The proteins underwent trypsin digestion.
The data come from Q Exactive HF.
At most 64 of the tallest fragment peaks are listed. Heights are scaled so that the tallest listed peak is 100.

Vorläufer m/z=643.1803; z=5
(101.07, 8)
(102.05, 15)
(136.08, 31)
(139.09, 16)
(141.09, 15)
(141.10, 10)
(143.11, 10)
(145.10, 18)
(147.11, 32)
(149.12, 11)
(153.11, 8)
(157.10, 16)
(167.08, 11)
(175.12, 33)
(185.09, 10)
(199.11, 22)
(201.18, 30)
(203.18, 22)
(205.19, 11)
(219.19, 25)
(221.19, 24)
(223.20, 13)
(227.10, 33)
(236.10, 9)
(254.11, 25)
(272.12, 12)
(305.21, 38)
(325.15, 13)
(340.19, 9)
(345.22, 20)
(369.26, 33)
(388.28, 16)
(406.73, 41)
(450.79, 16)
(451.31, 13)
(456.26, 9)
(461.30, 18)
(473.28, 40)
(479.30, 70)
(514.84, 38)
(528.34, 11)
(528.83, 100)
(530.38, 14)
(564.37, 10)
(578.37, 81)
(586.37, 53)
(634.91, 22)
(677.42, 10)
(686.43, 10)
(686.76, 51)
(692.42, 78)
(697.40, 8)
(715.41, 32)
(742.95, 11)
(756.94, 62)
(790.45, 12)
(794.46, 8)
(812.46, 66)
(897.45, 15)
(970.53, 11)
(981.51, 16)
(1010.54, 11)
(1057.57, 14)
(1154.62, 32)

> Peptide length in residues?
It contains 21 residues.

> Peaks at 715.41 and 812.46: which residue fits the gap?
Difference 97.05, in line with proline (P) (residue mass 97.05).

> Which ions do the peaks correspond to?
175.12 is y1 +R, 345.22 is y3 +AV, 473.28 is y4 +Q, 586.37 is y5 +L, 715.41 is y6 +E, 812.46 is y7 +P, 406.73 is y7^2, 970.53 is y9 +SA, 1057.57 is y10 +S, 1154.62 is y11 +P, 369.26 is b1^2 +(+304.21)-K(+304.21), 450.79 is b2^2 +Y, 479.30 is b3^2 +G, 528.83 is b4^2 +V, 578.37 is b5^2 +V, 634.91 is b6^2 +L, 692.42 is b7^2 +D, 756.94 is b8^2 +E, 686.76 is b10^3 +IK(+304.21), 456.26 is y4-17, 697.40 is y6-18, 794.46 is y7-18, 157.10 is internal-GV, 167.08 is internal-PS-18, 185.09 is internal-PS, 199.11 is internal-PE-28, 227.10 is internal-PE, 254.11 is internal-PSS-18, 272.12 is internal-PSS, 340.19 is internal-PEL, 101.07 is immonium Q, 102.05 is immonium E, 136.08 is immonium Y

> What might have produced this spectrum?
(+304.21)-K(+304.21)YGVVLDEIK(+304.21)PSSAPELQAVR (confident)

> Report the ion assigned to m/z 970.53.
At m/z 970.53 the ion is y9, which denotes the last 9 residues (SAPELQAVR), charge 1+.

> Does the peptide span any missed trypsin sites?
Missed after K1; count 1.